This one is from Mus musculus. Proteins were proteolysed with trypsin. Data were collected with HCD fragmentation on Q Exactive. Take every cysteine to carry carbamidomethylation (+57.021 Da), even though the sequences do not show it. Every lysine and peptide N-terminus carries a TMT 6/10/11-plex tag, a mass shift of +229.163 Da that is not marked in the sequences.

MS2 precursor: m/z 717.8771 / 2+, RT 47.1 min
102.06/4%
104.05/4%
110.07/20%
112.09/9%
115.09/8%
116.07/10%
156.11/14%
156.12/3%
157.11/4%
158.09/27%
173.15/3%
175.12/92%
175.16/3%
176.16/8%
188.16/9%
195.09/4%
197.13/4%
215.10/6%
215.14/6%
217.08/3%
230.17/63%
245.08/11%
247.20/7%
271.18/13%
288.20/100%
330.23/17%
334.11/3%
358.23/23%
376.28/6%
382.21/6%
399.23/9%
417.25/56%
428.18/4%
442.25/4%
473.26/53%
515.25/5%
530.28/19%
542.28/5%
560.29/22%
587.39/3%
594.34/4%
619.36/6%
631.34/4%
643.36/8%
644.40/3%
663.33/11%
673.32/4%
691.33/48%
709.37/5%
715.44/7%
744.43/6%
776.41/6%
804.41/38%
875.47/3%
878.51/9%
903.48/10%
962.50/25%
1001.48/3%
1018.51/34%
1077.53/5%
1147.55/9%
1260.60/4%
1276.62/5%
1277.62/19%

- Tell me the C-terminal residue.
  That is arginine (R).

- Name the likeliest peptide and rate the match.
  QDSMLVDELR
Confidence: high

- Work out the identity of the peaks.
  175.12 -> y1; 288.20 -> y2; 417.25 -> y3; 631.34 -> y5; 744.43 -> y6; 875.47 -> y7; 962.50 -> y8; 1077.53 -> y9; 358.23 -> b1; 473.26 -> b2; 560.29 -> b3; 691.33 -> b4; 804.41 -> b5; 903.48 -> b6; 1018.51 -> b7; 1147.55 -> b8; 157.11 -> y1-H2O; 158.09 -> y1-NH3; 271.18 -> y2-NH3; 399.23 -> y3-H2O; 515.25 -> y4-NH3; 542.28 -> b3-H2O; 673.32 -> b4-H2O; 1001.48 -> b7-NH3; 330.23 -> a1; 663.33 -> a4; 776.41 -> a5; 709.37 -> precursor-NH3++; 215.10 -> int VD; 217.08 -> int DE-CO; 245.08 -> int DE; 334.11 -> int DSM; 102.06 -> imm. E; 104.05 -> imm. M; 112.09 -> imm. R-NH3; 230.17 -> tag ion

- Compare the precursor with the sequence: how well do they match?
  That is an error of +0.6 ppm, since the calculated m/z is 717.8766.

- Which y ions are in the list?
  y1, y2, y3, y5, y6, y7, y8 and y9.

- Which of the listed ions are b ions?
  b1, b2, b3, b4, b5, b6, b7 and b8.